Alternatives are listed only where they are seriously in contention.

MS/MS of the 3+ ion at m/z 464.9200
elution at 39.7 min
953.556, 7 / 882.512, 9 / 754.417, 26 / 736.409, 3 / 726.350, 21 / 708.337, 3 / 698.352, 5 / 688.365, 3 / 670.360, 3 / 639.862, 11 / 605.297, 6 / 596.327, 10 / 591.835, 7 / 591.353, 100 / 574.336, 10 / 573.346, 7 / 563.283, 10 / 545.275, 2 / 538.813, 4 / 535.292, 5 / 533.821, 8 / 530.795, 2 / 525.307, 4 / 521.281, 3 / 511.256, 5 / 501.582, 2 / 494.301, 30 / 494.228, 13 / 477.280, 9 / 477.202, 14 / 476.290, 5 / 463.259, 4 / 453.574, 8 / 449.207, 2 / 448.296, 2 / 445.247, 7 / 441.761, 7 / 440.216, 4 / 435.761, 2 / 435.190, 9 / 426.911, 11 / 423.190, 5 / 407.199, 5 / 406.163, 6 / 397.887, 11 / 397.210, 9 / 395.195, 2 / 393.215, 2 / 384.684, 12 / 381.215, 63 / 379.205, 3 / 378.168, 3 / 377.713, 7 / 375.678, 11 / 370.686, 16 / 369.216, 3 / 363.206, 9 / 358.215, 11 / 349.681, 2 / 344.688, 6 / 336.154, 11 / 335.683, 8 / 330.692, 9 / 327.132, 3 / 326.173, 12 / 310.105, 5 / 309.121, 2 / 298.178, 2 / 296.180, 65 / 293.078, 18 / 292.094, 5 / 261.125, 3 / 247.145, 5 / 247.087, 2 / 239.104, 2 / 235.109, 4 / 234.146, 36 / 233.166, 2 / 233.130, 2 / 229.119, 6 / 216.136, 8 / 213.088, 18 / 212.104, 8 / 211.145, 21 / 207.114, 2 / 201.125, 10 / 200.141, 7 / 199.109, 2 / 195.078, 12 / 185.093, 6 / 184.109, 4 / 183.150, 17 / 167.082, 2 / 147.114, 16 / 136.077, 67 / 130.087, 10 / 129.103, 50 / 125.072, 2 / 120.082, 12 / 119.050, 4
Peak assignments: 591.353: y(5) | 136.077: imm Y | 296.180: y(5)++ | 381.215: y(3) | 129.103: y(1)-H2O | 234.146: y(2) | 494.301: y(4) | 754.417: y(6) | 211.145: int PL | 213.088: int PD | 183.150: int PL-CO | 147.114: y(1) | 494.228: b(5)-NH3 | 326.173: int PDL | 120.082: imm F | 195.078: b(2)-NH3 | 426.911: y(11)+++ | 358.215: int PLF | 639.862: y(11)++ | 130.087: y(1)-NH3 | 201.125: int DL-CO | 397.210: int PDLA | 477.280: y(8)++ | 363.206: y(3)-H2O | 882.512: y(7) | 212.104: b(2) | 533.821: y(9)++ | 216.136: y(2)-H2O | 441.761: y(7)++ | 200.141: int AK | 573.346: y(5)-H2O | 377.713: y(6)++ | 953.556: y(8) | 445.247: int PLFS | 229.119: int DL | 185.093: int PD-CO | 476.290: y(4)-H2O | 423.190: b(4)-NH3 | 511.256: b(5) | 310.105: b(3)-NH3 | 525.307: y(9)-NH3++ | 184.109: a(2) | 440.216: b(4) | 235.109: int FS | 736.409: y(6)-H2O | 327.132: b(3) | 261.125: int YP | 521.281: int YPLF | 207.114: int FS-CO | 233.130: int YP-CO | 309.121: b(3)-H2O
Proposed peptides:
1) NPDLAKYPLFSK, 90%
Modified residues: none | Chemical formula: C66H101N15O18 | Precursor mass error: -4.8 ppm | Explained intensity: 72% | Bonds covered: 11 of 11 | Taxon: Homo sapiens | Residues whose order the peaks leave open: none

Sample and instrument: Sampled organism(s): Homo sapiens. The data were collected using HCD fragmentation.